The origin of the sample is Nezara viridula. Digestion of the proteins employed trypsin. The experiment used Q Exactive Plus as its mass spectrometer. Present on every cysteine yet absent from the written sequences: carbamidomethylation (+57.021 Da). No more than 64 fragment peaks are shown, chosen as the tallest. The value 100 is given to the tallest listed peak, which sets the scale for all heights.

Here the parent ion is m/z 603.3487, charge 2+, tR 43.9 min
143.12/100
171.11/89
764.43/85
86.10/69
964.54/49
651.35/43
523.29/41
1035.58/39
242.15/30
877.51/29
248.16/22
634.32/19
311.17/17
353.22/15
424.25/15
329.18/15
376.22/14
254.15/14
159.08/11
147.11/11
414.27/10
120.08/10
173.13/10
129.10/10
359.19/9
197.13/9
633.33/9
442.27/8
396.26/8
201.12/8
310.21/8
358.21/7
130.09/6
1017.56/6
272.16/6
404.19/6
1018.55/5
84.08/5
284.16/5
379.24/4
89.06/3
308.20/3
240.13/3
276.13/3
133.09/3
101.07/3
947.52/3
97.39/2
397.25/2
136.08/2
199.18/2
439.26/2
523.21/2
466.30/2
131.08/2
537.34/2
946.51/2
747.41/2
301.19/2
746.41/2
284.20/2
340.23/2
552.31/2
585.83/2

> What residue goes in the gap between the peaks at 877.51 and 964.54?
For a gap of 87.03, the match is serine (S), with residue mass 87.03.

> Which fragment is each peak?
Imm-K-NH3 (84.08), Imm-L/I (86.10), Imm-Q (101.07), Imm-F (120.08), y(1)-H2O (129.10), y(1)-NH3 (130.09), int(AS-CO) (131.08), a(2) (143.12), y(1) (147.11), int(AS) (159.08), b(2) (171.11), int(SL-CO) (173.13), int(SL) (201.12), b(3) (242.15), y(2) (248.16), int(LAS-H2O) (254.15), int(LAS) (272.16), int(QF) (276.13), a(4) (301.19), b(4)-H2O (311.17), b(4) (329.18), y(3)-H2O (358.21), y(3)-NH3 (359.19), y(3) (376.22), int(QFQ) (404.19), a(5) (414.27), b(5)-H2O (424.25), y(7)^2+ (439.26), b(5) (442.27), y(4) (523.29), b(6)-H2O (537.34), y(5)-H2O (633.33), y(5)-NH3 (634.32), y(5) (651.35), y(6)-H2O (746.41), y(6) (764.43), y(7) (877.51), y(8)-NH3 (947.52), y(8) (964.54), y(9)-H2O (1017.56), y(9)-NH3 (1018.55), y(9) (1035.58)

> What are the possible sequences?
GLASLLQFQTK [firm, 99%]

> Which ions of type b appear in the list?
b2, b3, b4 and b5.